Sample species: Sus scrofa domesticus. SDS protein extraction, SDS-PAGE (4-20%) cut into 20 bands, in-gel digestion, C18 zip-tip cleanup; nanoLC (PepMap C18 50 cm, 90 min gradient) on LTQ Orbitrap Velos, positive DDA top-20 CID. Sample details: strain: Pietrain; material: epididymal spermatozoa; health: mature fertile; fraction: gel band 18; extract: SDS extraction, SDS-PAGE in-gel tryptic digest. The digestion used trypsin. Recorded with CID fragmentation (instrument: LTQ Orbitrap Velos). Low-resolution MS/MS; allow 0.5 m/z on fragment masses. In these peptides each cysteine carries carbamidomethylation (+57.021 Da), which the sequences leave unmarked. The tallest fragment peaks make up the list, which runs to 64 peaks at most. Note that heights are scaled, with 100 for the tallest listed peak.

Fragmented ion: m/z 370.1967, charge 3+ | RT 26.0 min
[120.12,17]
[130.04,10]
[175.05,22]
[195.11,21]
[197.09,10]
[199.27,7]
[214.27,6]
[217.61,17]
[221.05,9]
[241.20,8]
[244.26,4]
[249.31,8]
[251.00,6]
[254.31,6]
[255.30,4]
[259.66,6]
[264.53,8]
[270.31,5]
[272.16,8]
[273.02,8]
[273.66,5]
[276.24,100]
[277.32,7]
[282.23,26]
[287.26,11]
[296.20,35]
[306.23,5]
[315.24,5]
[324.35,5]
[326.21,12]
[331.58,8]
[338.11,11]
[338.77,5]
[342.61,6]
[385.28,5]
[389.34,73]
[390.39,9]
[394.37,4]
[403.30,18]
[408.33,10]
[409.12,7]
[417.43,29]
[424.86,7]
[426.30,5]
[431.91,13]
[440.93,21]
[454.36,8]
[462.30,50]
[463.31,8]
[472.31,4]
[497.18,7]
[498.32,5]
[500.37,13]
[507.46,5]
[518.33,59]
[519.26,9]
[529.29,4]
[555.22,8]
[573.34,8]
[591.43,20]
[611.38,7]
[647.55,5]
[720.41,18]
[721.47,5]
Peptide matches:
1) GRTFEEITR (99%)
Matched intensity: 59%
Cleavages seen: 7 of 8
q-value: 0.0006
Species: Sus scrofa
Observed mass: 1107.568 Da
Stretches of unproven order: G1-R2
Fragment assignments:
y1 175.05
y2 276.24
y3 389.34
y4 518.33
y5^2 324.35
b2 214.27
b3 315.24
b4 462.30
b5 591.43
b5^2 296.20
b6 720.41
b7^2 417.43
y4-H2O 500.37
b5-H2O 573.34
b7-H2O^2 408.33
a3 or b5-H2O^2 287.26
Imm-F 120.12
y3 13C 390.39
b4 13C 463.31
y4 13C 519.26
b6 13C 721.47